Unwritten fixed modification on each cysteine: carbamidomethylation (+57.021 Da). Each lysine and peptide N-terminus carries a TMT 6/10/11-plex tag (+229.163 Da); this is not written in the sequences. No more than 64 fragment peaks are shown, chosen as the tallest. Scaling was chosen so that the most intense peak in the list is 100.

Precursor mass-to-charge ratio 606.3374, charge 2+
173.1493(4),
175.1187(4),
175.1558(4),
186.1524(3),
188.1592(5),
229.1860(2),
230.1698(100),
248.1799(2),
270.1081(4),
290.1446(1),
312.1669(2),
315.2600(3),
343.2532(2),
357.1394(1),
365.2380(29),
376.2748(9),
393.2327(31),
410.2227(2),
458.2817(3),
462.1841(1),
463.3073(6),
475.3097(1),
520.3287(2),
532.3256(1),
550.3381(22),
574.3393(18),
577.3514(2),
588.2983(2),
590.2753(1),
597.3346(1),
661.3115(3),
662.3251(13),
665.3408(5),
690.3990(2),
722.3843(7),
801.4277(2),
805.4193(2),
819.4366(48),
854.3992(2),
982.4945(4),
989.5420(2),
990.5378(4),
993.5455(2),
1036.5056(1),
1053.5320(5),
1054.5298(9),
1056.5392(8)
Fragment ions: y1 at 376.2748 | y2 at 463.3073 | y3 at 550.3381 | y5 at 722.3843 | y6 at 819.4366 | y6 2+ at 410.2227 | b1 at 393.2327 | b4 at 662.3251 | y3-H2O at 532.3256 | y6-H2O at 801.4277 | a1 at 365.2380 | precursor-H2O 2+ at 597.3346 | int. PGD at 270.1081 | int. PGDS at 357.1394 | whole tag at 230.1698
Possible sequences:
- YPGDSSK (99%)
Elemental formula: C48[13C]8H88N10[15N]2O17
Calculated monoisotopic mass: 1210.6599 Da
Mass error: +0.2 ppm
Matched intensity: 72%
Cleavages seen: 5 of 6
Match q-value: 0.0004
Protein match: Protein O-mannosyl-transferase TMTC3 (Tmtc3, Q8BRH0)
Position in protein: 345-351

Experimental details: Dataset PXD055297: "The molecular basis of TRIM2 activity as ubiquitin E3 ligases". Species listed for the study: Homo sapiens and Mus musculus. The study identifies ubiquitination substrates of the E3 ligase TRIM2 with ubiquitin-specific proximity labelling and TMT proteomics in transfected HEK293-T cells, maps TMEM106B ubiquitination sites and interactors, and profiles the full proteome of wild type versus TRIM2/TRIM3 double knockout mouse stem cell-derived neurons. Experimental condition: method: TMT isobaric labelling, high pH reversed-phase fractionation, nanoLC-MS/MS DDA; fraction: fraction 11. Proteolysis: trypsin. Spectra were acquired by HCD fragmentation.